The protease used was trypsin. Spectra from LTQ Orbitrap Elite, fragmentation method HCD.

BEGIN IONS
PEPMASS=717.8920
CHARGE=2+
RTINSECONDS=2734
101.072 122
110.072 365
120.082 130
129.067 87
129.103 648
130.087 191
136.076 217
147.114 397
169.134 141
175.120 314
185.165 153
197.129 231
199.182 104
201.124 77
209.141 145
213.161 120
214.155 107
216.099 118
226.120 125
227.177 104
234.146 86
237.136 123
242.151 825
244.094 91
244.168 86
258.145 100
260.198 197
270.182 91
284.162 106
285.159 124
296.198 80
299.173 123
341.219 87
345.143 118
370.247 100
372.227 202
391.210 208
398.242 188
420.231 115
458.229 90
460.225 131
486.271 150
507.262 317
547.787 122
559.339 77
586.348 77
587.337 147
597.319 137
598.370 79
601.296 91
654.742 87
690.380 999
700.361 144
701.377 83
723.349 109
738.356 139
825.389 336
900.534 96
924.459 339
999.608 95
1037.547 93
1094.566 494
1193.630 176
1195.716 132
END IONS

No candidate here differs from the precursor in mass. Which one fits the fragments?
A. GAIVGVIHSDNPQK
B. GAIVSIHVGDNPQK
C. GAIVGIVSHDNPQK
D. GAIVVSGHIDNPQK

Result: C, GAIVGIVSHDNPQK. Counting the matched b and y ions gives 14 for A, 11 for B, 16 for C and 11 for D.

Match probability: 99%
Peak labels: 147.11 y1+, 372.23 y3+, 486.27 y4+, 601.30 y5+, 738.36 y6+, 825.39 y7+, 924.46 y8+, 1037.55 y9+, 1094.57 y10+, 547.79 y10++, 1193.63 y11+, 597.32 y11++, 129.07 b2+, 242.15 b3+, 341.22 b4+, 398.24 b5+, 129.10 y1-H2O+, 130.09 y1-NH3+, 258.15 y2-NH3+, 101.07 a2+, 214.16 a3+, 370.25 a5+, 185.17 internal IV-CO, 213.16 internal IV, 226.12 internal PQ, 270.18 internal IVG, 110.07 imm H